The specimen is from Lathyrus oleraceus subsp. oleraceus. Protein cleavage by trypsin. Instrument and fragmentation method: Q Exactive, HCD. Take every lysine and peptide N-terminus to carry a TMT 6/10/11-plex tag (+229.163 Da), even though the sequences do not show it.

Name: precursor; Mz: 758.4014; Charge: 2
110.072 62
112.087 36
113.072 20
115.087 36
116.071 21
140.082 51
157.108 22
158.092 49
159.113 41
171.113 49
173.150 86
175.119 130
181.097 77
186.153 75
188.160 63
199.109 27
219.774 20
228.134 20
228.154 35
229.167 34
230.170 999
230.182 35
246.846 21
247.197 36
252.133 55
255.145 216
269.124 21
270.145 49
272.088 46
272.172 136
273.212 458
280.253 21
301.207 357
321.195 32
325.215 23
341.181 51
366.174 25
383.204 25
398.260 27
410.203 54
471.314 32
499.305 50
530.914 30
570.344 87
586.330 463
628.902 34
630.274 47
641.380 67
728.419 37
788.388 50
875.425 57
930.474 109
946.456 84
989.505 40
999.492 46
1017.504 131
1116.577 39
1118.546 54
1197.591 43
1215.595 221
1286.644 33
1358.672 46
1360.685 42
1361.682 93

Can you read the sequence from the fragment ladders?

Precursor (2+) at m/z 758.4014: neutral mass 1514.788 Da.

y series, C-terminal end first, starting from the mass of water plus a proton (19.018):
y1 175.119: +156.101 = R
y2 272.172: +97.053 = P
y 586.330: +314.158 = an unread stretch
y 788.388: +202.058 = a gap that fits A + M, or C + V, or D + S (order open)
y 875.425: +87.037 = S
y 946.456: +71.031 = A
y 1118.546: +172.090 = a gap that fits A + T (order open)
y 1215.595: +97.049 = P
Last y -> MH+ (whole peptide): 300.20 = A with the terminal +229.16

b series from the N-terminal end, starting value H+ (1.007):
b1 301.207: +300.200 = A with the terminal +229.16
b2 398.260: +97.053 = P
b3 499.305: +101.045 = T
b4 570.344: +71.039 = A
b5 641.380: +71.036 = A
b6 728.419: +87.039 = S
b8 930.474: +202.055 = a gap that fits D + S (order open)
b9 1017.504: +87.030 = S
b10 1116.577: +99.073 = V
Whole peptide (MH+, less water) minus the last b ion: 381.21 = an unread stretch

From b 1116.577, y 272.172 and the neutral mass: 128.05 = Q

Partial sequence: APTAAS<202.055>SVQPR.

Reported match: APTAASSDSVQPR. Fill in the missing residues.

202.055 = SD (calculated 202.059)
Its calculated mass is 1514.789 Da, and the precursor gives 1514.788.

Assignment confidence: 99%
Marked peaks:
112.087 imm(R-NH3)
157.108 y1-H2O
158.092 y1-NH3
171.113 internal PT-CO
175.119 y1
181.097 internal PT-H2O
199.109 internal PT
228.134 internal VQ
230.170 tag ion
252.133 internal PTA-H2O
255.145 y2-NH3
270.145 internal PTA
272.172 y2
273.212 a1
301.207 b1
341.181 internal PTAA
383.204 y3-NH3
398.260 b2
471.314 a3
499.305 b3
570.344 b4
586.330 y5
641.380 b5
728.419 b6
788.388 y7
875.425 y8
930.474 b8
946.456 y9
989.505 a9
999.492 b9-H2O
1017.504 b9
1116.577 b10
1118.546 y11
1197.591 y12-H2O
1215.595 y12